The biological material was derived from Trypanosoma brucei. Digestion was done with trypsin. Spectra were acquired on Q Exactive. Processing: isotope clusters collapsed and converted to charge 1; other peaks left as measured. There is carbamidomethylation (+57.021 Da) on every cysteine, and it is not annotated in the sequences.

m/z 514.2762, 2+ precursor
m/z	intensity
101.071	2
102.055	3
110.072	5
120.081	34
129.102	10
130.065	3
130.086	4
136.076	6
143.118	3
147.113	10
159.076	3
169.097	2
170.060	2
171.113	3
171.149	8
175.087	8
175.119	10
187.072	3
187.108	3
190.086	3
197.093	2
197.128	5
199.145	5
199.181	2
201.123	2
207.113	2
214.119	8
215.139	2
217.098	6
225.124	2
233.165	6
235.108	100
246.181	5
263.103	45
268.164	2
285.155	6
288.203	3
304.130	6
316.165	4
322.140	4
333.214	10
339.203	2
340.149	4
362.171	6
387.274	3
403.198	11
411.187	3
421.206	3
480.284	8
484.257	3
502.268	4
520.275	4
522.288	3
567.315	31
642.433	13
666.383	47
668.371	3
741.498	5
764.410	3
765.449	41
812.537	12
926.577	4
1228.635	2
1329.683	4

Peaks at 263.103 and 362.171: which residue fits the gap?
The peaks are 99.068 apart, matching valine (V) with residue mass 99.068.

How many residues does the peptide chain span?
The peptide is 9 residues long.

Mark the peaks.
{"120.081": "imm F", "129.102": "y1-H2O", "130.086": "y1-NH3", "147.113": "y1", "169.097": "int(VS-H2O)", "171.149": "int(VV-CO)", "187.108": "int(VS)", "199.145": "int(VV)", "235.108": "a2", "246.181": "y2", "263.103": "b2", "304.130": "int(SFS-H2O)", "322.140": "int(SFS)", "333.214": "y3", "362.171": "b3", "421.206": "int(VSFS)", "480.284": "y4", "567.315": "y5", "666.383": "y6", "765.449": "y7"}

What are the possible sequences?
DFVVSFSVK, probability 0.99